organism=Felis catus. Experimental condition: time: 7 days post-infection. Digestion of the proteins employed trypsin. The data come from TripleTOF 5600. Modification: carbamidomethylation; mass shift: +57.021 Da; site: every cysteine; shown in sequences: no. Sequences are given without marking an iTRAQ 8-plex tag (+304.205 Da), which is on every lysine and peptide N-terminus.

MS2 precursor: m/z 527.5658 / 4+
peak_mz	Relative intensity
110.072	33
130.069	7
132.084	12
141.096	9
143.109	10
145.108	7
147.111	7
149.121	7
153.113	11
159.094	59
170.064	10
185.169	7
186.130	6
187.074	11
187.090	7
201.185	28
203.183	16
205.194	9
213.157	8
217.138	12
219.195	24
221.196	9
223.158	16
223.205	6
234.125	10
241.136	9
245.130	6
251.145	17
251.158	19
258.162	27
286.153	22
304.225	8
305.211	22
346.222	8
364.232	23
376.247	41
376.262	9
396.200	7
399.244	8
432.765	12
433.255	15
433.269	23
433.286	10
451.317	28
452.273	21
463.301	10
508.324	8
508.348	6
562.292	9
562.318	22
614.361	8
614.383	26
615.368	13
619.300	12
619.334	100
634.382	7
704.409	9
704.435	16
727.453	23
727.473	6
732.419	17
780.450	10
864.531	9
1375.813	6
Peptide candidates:
1) AGEGLWVILHLYK (99%)
Theoretical neutral mass: 2106.2451 Da; Explained intensity: 49%; Backbone bonds with an ion: 9 of 12; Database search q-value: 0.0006; From protein: Phosducin-like protein 3 (PDCL3, A0ABI7W2U5); Residues: 110-122
Peak identities: {"619.33": "b4+", "159.09": "imm. W", "376.25": "b1+", "110.07": "imm. H", "451.32": "y1+", "258.16": "int(WV-CO)", "614.38": "y2+", "364.23": "y3++", "433.27": "b2+", "562.32": "b3+", "286.15": "int(WV)", "305.21": "whole tag", "732.42": "b5+", "432.77": "y4++", "463.30": "int(VILH)", "864.53": "y4+", "727.47": "y3+", "1375.81": "y8+"}